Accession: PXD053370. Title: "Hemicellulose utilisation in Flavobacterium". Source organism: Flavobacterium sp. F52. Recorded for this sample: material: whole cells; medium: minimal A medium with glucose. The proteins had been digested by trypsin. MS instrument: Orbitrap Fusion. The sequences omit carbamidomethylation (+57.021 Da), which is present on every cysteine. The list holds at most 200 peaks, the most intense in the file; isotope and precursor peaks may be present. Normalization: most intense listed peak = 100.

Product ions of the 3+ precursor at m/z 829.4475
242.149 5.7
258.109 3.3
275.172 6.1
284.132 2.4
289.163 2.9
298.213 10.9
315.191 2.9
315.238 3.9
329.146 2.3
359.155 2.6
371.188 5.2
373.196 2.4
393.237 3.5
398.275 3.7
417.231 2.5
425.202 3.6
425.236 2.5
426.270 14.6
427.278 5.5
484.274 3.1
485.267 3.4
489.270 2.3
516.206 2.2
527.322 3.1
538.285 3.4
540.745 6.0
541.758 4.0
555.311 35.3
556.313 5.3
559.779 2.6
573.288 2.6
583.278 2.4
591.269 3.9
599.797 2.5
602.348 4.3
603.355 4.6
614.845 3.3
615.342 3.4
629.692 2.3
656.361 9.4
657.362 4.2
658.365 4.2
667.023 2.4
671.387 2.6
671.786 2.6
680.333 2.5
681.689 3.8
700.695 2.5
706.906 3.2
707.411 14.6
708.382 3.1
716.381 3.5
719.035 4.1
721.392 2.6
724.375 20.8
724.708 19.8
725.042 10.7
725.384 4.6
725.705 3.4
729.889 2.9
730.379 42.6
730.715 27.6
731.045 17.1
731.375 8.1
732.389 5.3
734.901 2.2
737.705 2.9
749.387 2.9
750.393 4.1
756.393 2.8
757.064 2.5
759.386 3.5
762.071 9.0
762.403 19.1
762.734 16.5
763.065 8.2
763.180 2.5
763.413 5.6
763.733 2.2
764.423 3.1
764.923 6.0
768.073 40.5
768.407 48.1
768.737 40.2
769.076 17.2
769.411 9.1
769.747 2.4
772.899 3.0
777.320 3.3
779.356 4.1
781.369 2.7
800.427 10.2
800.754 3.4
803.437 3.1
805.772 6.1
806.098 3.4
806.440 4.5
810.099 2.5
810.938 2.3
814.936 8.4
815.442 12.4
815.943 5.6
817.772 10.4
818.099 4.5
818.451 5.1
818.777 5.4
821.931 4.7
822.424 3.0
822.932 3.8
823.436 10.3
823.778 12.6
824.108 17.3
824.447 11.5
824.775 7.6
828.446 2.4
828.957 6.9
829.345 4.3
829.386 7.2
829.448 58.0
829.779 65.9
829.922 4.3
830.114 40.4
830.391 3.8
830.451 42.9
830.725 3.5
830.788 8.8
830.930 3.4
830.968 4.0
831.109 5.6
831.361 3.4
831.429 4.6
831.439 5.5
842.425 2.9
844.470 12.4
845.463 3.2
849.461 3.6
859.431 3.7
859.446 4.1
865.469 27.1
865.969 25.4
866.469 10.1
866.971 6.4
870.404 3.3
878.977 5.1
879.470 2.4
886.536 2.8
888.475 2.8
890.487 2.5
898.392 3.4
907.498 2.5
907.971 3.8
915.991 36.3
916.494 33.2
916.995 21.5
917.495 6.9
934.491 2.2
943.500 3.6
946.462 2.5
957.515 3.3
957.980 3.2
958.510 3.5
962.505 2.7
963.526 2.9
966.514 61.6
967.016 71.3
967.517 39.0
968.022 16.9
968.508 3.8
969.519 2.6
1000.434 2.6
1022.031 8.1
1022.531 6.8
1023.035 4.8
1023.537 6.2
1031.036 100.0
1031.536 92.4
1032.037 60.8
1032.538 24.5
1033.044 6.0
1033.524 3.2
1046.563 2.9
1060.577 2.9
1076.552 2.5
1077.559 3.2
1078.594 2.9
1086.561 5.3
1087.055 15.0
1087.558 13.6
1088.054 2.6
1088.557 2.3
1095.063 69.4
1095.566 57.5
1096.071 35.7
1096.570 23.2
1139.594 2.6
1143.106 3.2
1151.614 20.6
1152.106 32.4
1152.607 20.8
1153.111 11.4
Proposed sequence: ALLQETTTTDAIREVIELVDAGK
Probability correct: 99%
Formula: C107H184N28O39
Calculated monoisotopic mass: 2485.3275 Da
Intensity explained: 74%
Backbone bonds with an ion: 15 of 22
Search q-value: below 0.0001
Order not shown by the fragments: T9-D10, R13-V15, I16-E17, V19-D20, A21-K23
Peak assignments: 242.149 internal LQ; 258.109 internal QE; 275.172 y3; 298.213 b3; 359.155 internal QET; 371.188 internal LQE; 398.275 a4; 426.270 b4; 427.278 b4 13C; 484.274 internal LLQE; 489.270 y5; 538.285 b5-NH3; 555.311 b5; 556.313 b5 13C; 602.348 y6; 614.845 y11++; 615.342 y11++ 13C; 656.361 b6; 657.362 b6 13C; 671.387 y12++; 706.906 y13++; 730.379 y20+++; 730.715 y20+++ 13C; 731.045 y20+++ 13C2; 731.375 y20+++ 13C3; 768.073 y21+++; 768.407 y21+++ 13C; 768.737 y21+++ 13C2; 769.076 y21+++ 13C3; 805.772 y22+++; 814.936 y15++; 815.442 y15++ 13C; 815.943 y15++ 13C2; 821.931 b15++; 823.436 p-H2O+++; 823.778 p-H2O+++ 13C; 824.108 p-H2O+++ 13C2; 824.447 p-H2O+++ 13C3; 829.448 p+++; 829.779 p+++ 13C; 830.114 p+++ 13C2; 830.451 p+++ 13C3; 844.470 y8; 865.469 y16++; 865.969 y16++ 13C; 866.469 y16++ 13C2; 866.971 y16++ 13C3; 915.991 y17++; 916.494 y17++ 13C; 916.995 y17++ 13C2; 917.495 y17++ 13C3; 934.491 b17-NH3++; 957.515 y18-H2O++; 966.514 y18++; 967.016 y18++ 13C; 967.517 y18++ 13C2; 968.022 y18++ 13C3; 1022.031 y19-H2O++; 1022.531 y19-H2O++ 13C; 1023.035 y19-H2O++ 13C2; 1023.537 y19-H2O++ 13C3; 1031.036 y19++; 1031.536 y19++ 13C; 1032.037 y19++ 13C2; 1032.538 y19++ 13C3; 1086.561 y20-NH3++; 1095.063 y20++; 1095.566 y20++ 13C; 1096.071 y20++ 13C2; 1096.570 y20++ 13C3; 1143.106 y21-NH3++; 1151.614 y21++; 1152.106 y21++ 13C; 1152.607 y21++ 13C2; 1153.111 y21++ 13C3